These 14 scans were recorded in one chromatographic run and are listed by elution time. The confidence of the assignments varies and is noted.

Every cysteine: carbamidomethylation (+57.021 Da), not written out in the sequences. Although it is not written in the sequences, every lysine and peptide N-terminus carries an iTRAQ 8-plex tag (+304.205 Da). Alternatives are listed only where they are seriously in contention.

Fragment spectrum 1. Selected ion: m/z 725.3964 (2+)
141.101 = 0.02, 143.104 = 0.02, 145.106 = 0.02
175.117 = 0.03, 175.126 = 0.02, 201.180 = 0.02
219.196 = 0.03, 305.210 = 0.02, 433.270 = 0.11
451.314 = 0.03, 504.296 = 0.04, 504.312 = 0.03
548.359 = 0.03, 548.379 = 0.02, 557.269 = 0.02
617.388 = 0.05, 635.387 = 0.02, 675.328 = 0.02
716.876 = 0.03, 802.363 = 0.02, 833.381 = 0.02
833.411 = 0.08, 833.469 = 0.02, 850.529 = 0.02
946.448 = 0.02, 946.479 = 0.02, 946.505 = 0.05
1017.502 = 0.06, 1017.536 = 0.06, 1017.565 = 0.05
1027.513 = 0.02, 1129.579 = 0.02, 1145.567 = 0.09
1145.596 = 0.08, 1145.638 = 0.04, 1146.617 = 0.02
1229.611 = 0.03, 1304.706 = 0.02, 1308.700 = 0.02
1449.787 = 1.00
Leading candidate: QAIGTAAQTER (65%); or anything else (35%)
Peak assignments: precursor 1449.787; b1 433.270; y8 833.411; y10 1017.536; b3 617.388; y9 946.505; b2 504.312; y1 175.117; precursor-NH3(2+) 716.876; cleaved tag 305.210

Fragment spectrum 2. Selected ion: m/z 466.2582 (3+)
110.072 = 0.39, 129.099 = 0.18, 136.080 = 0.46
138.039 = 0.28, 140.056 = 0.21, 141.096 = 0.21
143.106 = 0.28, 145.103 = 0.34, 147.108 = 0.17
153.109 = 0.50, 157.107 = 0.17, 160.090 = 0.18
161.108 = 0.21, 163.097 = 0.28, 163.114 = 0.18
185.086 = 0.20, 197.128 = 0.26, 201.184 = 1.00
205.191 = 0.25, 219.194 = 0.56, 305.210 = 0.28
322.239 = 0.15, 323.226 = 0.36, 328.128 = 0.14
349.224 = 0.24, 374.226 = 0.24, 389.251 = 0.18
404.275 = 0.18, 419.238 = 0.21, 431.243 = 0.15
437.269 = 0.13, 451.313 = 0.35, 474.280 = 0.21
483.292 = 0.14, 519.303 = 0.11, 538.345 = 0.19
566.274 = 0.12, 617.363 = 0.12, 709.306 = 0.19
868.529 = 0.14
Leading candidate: unidentified

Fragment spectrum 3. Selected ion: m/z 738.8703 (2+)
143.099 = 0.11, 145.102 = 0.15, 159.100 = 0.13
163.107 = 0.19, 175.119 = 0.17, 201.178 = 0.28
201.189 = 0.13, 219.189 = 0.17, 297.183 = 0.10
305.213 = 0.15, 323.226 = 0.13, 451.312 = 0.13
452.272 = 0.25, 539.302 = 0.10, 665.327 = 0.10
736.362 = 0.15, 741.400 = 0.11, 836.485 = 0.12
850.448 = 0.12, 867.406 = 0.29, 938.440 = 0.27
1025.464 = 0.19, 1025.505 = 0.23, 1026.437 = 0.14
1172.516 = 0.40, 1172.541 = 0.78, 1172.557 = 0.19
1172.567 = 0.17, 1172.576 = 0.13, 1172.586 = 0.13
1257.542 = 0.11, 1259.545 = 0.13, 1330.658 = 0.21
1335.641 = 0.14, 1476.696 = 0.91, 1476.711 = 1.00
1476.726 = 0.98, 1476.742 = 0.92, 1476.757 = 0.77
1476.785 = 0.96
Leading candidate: FSAMASQSSTR (90%)
Modifications: only the fixed ones
Bond coverage: 6 of 10
Peak assignments: precursor 1476.742; y8 867.406; y9 938.440; y10 1025.464; y1 175.119; y7 736.362; cleaved tag 305.213; b4 741.400; b2 539.302; y6 665.327

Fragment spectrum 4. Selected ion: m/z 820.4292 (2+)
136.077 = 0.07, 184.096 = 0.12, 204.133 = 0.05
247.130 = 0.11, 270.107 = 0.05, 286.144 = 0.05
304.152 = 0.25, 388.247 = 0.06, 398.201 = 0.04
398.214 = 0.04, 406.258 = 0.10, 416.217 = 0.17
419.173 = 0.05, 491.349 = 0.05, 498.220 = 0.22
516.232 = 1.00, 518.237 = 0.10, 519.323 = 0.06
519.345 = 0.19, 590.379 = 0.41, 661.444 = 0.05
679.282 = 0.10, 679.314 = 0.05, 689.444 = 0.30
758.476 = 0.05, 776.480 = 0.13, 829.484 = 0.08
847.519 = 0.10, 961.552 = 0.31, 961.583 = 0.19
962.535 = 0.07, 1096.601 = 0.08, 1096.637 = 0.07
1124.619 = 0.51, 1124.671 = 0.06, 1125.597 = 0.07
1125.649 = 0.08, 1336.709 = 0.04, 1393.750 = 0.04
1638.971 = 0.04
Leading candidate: no confident match

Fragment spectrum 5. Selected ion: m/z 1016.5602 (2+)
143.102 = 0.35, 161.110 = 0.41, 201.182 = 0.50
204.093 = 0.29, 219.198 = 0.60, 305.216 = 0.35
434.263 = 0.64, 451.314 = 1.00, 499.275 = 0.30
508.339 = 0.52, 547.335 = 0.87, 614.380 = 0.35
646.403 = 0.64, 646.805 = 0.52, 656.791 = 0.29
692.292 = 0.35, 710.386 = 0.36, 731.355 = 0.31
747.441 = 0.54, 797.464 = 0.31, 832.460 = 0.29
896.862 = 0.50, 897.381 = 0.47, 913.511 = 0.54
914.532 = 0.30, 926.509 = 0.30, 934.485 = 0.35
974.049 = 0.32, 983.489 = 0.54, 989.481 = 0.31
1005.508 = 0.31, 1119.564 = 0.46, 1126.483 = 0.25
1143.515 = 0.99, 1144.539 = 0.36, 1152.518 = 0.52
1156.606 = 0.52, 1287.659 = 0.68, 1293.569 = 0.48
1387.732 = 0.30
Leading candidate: ELVTEENPAMYK (95%)
Modifications: only the fixed ones
Bond coverage: 9 of 11
Protein match: Fe2OG dioxygenase domain-containing protein (Ahy_B05g074045, A0A444YXW9)
Position in protein: 688-699
Protein's organism: Arachis hypogaea
Peak assignments: y1 451.314; b2 547.335; b9 1287.659; b1 434.263; b3 646.403; b4 747.441; y5 913.511; y7 1156.606; b7 1119.564; y2 614.380

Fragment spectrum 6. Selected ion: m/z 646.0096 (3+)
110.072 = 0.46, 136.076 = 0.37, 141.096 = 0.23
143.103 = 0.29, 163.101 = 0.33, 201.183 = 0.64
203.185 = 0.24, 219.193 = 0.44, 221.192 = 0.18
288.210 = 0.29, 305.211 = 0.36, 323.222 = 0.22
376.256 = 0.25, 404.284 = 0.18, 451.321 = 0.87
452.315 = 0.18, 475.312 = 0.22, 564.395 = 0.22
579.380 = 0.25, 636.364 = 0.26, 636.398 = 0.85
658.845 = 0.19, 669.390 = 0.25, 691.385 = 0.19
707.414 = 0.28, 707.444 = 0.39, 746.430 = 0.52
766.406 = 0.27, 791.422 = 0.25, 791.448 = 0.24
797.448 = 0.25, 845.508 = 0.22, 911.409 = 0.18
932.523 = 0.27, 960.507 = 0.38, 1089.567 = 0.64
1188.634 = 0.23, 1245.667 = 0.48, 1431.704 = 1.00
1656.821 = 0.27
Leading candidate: no reliable match

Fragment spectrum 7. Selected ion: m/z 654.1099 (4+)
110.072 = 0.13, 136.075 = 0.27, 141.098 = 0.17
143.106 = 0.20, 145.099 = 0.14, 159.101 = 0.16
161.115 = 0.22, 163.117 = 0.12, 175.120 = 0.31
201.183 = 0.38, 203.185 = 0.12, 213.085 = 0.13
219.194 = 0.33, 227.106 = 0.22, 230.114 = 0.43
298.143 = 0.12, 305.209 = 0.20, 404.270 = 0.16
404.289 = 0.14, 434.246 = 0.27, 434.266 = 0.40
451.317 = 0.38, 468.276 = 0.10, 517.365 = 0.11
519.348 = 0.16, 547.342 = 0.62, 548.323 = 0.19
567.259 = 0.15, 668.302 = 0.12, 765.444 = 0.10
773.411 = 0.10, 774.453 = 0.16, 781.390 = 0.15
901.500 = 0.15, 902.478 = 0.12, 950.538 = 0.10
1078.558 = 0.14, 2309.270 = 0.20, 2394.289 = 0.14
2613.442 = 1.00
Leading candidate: VLGERPFKPAELTNYDR (90%)
Modifications: only the fixed ones
Bond coverage: 6 of 16
Peak assignments: y1 175.120; Y immonium 136.075; y3(2+) 227.106; y6 781.390; y4 567.259; y5 668.302; b2 517.365

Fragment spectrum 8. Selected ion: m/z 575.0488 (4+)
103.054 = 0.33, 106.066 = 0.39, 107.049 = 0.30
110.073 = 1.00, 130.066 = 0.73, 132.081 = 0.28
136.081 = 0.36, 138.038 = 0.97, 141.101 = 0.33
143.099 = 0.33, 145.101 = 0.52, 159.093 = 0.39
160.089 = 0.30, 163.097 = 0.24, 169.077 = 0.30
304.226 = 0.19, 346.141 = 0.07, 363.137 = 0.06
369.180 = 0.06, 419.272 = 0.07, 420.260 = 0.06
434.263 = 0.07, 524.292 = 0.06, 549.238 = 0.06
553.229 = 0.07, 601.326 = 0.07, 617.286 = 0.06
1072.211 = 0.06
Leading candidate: no confident match

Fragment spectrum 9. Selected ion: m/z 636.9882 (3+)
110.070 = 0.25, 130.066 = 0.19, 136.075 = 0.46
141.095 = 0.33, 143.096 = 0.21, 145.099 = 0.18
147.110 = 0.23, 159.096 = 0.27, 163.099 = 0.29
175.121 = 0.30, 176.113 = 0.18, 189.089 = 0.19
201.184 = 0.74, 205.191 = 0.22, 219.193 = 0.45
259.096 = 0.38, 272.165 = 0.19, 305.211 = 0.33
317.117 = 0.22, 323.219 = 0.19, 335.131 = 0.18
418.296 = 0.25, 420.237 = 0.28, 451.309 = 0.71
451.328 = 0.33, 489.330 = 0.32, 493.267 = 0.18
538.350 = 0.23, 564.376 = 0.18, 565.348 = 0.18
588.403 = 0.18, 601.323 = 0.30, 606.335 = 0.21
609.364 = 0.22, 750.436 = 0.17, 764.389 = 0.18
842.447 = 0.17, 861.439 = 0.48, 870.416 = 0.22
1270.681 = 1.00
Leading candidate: LEDSAIDPYSELPR (80%); or anything else (20%)
Peak assignments: y7 861.439; Y immonium 136.075; cleaved tag 305.211; y1 175.121; y5 601.323; b1 418.296; y2 272.165; y6 764.389

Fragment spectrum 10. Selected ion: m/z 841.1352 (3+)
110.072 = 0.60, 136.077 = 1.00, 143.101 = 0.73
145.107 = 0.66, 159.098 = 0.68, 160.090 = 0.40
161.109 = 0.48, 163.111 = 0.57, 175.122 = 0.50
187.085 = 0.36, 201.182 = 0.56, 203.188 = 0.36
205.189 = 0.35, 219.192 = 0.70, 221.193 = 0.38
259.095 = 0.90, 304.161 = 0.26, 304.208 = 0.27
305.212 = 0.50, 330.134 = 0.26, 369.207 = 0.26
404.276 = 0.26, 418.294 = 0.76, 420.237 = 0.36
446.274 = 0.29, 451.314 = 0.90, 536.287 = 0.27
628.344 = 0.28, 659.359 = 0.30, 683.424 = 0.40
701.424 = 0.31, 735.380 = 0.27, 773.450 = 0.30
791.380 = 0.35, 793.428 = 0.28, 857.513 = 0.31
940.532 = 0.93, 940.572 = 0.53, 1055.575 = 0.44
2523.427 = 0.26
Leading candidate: unidentified

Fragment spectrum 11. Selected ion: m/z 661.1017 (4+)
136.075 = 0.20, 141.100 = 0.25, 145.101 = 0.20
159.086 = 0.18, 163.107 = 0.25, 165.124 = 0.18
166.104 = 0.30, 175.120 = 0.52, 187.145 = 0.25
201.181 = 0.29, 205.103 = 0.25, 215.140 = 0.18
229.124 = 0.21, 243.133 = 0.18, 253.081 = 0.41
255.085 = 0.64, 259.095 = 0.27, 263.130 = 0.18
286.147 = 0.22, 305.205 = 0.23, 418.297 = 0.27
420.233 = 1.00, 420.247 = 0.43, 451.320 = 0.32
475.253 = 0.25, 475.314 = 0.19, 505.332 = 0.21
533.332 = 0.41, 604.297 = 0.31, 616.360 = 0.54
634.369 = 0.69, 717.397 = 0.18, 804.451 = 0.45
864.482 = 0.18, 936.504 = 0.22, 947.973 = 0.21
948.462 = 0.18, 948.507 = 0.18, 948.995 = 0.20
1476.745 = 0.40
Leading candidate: unassigned

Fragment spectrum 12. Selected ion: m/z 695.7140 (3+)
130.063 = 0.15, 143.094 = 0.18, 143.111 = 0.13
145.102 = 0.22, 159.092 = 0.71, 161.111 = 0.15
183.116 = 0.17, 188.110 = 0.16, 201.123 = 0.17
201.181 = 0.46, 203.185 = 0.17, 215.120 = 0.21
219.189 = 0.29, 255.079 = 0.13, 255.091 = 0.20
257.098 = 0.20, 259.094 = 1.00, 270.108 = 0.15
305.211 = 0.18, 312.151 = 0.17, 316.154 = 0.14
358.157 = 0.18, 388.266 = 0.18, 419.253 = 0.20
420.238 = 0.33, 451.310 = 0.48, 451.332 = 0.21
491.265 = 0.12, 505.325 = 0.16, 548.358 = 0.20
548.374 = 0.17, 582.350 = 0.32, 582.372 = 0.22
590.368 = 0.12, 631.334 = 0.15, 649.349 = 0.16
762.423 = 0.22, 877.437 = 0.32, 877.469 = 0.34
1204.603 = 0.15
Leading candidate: DAASLDLVDWLMK (90%)
Modifications: only the fixed ones
Bond coverage: 7 of 12
Protein match: Exostosin GT47 domain-containing protein (Ahy_B06g081864, A0A444YM52)
Position in protein: 251-263
Protein's organism: Arachis hypogaea
Peak assignments: W immonium 159.092; y1 451.310; b6 877.469; b1 420.238; y2 582.350; b5 762.423; cleaved tag 305.211; b4 649.349; b4-H2O 631.334; b2 491.265

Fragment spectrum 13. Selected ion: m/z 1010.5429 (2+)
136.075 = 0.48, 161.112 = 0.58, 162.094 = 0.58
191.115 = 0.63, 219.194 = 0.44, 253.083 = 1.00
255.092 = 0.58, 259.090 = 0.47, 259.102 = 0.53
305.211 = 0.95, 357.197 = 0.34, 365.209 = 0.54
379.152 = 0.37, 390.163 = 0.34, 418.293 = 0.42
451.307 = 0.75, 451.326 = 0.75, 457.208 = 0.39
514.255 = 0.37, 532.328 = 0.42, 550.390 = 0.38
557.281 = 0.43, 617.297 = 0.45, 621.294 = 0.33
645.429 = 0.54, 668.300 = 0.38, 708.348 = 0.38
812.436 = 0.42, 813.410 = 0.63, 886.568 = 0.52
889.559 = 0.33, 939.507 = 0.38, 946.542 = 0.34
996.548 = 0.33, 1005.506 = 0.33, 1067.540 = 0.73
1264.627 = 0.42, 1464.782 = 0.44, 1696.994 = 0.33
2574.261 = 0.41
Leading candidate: no reliable match

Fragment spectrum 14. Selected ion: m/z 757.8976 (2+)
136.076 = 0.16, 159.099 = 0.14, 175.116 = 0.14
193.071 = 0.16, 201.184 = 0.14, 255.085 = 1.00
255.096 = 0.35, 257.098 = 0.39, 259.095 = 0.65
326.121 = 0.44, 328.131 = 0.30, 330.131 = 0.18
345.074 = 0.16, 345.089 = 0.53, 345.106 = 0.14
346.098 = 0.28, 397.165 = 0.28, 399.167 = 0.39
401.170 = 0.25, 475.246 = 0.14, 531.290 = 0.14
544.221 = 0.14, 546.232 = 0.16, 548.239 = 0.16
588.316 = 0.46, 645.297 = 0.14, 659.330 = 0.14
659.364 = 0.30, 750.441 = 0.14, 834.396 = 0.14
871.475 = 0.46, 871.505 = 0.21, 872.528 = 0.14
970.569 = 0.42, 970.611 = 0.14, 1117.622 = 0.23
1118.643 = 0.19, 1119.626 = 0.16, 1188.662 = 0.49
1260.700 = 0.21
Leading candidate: unknown

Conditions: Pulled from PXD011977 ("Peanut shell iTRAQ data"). The sample was taken from Arachis hypogaea. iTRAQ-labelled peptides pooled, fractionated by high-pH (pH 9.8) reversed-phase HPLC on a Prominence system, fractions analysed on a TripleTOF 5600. Sample details: run type: fraction series; material: shell; extract: high-pH reversed-phase peptide fraction; itraq channels: mixed treatment conditions. Proteolytic enzyme: trypsin. Tandem mass spectra were obtained on TripleTOF 5600.